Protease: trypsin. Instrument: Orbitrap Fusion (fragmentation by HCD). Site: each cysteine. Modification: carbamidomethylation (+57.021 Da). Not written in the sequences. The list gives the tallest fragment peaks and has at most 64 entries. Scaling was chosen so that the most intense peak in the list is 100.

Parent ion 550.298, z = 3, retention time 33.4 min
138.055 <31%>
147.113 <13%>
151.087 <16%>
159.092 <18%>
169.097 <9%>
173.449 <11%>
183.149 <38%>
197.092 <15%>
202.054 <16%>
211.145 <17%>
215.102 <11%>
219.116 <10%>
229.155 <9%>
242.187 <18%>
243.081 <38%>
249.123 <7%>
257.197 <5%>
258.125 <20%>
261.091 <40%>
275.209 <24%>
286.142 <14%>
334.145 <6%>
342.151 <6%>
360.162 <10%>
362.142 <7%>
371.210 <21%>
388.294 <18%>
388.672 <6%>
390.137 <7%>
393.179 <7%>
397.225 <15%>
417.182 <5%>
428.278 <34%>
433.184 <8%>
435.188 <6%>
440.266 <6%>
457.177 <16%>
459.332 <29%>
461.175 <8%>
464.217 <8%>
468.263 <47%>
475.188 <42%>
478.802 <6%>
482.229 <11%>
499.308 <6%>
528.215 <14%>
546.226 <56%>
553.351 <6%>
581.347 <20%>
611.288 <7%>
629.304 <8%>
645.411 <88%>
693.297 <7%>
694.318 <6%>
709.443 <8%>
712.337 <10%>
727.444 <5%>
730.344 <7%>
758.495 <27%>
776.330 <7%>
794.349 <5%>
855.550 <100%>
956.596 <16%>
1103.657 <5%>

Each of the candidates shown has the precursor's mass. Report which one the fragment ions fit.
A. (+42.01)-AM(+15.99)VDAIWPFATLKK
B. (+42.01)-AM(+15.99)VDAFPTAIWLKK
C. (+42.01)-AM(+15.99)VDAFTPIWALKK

C, i.e. (+42.01)-AM(+15.99)VDAFTPIWALKK.

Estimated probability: 90%
Annotated peaks:
mz,ion
855.550,y7
645.411,y5
546.226,b5
468.263,PIWA internal
475.188,b4
261.091,b2
243.081,b2-H2O
183.149,PI-CO internal
428.278,y7^2
459.332,y4
758.495,y6
275.209,y2
371.210,IWA internal
258.125,WA internal
581.347,PIWAL internal
159.092,immonium W
388.294,y3
242.187,LK internal
211.145,PI internal
956.596,y8
457.177,b4-H2O
397.225,PIW internal
197.092,b2-CH4SO
286.142,VDA internal
528.215,b5-H2O
147.113,y1
215.102,VD internal
482.229,b5-CH4SO
219.116,AF internal
360.162,b3
709.443,PIWALK internal
776.330,b7-H2O
362.142,M(+15.99)VD internal
693.297,b6
249.123,FT internal
730.344,b7-CH4SO
342.151,b3-H2O
478.802,y8^2
435.188,DAFT internal
499.308,WALK internal
1103.657,y9
794.349,b7
257.197,y2-H2O